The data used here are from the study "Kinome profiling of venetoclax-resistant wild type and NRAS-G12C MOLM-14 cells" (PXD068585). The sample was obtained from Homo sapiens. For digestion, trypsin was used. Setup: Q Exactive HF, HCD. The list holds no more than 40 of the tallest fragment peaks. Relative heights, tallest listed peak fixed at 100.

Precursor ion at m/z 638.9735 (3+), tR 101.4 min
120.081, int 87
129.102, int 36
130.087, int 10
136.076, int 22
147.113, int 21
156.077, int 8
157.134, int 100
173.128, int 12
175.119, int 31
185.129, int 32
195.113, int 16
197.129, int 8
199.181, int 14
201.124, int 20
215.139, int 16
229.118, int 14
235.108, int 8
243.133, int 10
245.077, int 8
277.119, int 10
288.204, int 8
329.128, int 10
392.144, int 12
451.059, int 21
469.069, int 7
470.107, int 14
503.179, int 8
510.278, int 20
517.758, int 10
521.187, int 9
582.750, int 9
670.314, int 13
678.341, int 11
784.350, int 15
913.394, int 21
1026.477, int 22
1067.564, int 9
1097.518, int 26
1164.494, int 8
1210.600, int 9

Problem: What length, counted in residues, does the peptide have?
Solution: Its length is 16 residues.

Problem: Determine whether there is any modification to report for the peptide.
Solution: Yes, report carbamidomethylation on C12.

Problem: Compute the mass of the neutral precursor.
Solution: 1913.899 Da, i.e. (m/z − 1.00728) × 3.

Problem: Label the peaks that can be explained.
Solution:
120.081 → immonium F
157.134 → a2
175.119 → y1
185.129 → b2
215.139 → int IE-CO
243.133 → int IE
245.077 → int ED
277.119 → int FE
392.144 → int EDF
510.278 → y4
521.187 → int EDFE
670.314 → y5
784.350 → y6
913.394 → y7
1026.477 → y8
1097.518 → y9
1210.600 → y10

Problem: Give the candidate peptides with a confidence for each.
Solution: AIEDFELALENC(+57.02)PTHR, 99%

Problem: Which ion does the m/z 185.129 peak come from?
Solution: m/z 185.129: b2, the first 2 residues (AI), charge 1+.

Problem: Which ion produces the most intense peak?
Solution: The peak at m/z 157.134 belongs to a2, i.e. the first 2 residues (AI), charge 1+, minus CO.